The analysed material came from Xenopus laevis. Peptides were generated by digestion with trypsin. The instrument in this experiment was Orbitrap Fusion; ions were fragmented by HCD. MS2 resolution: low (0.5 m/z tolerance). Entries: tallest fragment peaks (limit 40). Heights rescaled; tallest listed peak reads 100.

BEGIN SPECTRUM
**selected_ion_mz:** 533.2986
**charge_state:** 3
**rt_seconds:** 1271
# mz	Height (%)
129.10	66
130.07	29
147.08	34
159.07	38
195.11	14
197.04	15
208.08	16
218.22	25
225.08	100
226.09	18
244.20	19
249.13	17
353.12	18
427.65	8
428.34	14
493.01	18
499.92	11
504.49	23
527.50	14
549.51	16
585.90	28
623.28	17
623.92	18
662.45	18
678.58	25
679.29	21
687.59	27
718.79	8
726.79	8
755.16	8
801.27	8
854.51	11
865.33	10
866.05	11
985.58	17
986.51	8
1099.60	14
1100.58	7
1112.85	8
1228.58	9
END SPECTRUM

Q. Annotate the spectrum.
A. 147.08 y1 +K, 218.22 y2 +A, 428.34 y4 +PI, 985.58 y9, 623.28 y11²⁺ +FL, 687.59 y12²⁺ +Q, 504.49 y13³⁺ +H, 225.08 b2 +SH, 353.12 b3 +Q, 585.90 b10²⁺, 726.79 b13²⁺ +PIA, 129.10 y1-H2O, 678.58 y12-H2O²⁺, 208.08 b2-NH3, 197.04 a2, 986.51 y9+i

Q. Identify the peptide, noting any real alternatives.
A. SHQFLSNTRVPIAK
Confidence: firm, 99%

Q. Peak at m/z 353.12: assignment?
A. Ion b3 is the peak at m/z 353.12: the first 3 residues (SHQ), charge 1+.